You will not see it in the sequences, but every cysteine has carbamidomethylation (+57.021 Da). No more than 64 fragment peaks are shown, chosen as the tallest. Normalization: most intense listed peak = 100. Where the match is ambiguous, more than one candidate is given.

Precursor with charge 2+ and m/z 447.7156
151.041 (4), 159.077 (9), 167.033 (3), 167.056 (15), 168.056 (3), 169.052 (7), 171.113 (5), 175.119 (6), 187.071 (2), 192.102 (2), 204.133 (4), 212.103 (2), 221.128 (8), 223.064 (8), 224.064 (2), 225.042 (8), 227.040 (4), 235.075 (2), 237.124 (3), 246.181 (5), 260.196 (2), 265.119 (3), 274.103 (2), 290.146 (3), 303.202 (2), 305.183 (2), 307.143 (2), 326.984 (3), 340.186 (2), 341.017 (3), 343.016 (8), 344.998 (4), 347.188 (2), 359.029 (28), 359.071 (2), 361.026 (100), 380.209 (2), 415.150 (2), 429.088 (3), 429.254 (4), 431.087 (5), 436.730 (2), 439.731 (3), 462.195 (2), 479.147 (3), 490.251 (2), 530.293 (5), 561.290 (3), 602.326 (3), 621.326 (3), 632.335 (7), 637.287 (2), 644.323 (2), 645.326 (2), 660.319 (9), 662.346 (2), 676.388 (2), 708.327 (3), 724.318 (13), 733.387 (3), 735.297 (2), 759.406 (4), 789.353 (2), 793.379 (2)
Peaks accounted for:
724.318 y6
660.319 y6-CH4SO
246.181 y2
171.113 b2
490.251 y4
637.287 y5
Match: AVSM(+15.99)EDVK
Certainty: moderate
Observed mass: 893.417 Da

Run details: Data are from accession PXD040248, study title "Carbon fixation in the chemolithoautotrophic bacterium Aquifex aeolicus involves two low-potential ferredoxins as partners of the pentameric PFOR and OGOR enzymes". Organism: Aquifex aeolicus. Sample conditions: strain: VF5; material: cells; medium: SME mineral medium with thiosulfate under H2/CO2; time: late exponential phase; extract: total protein extract (5% SDS), S-Trap digestion. Proteolytic enzyme: trypsin. MS/MS on Q Exactive, fragmentation by HCD.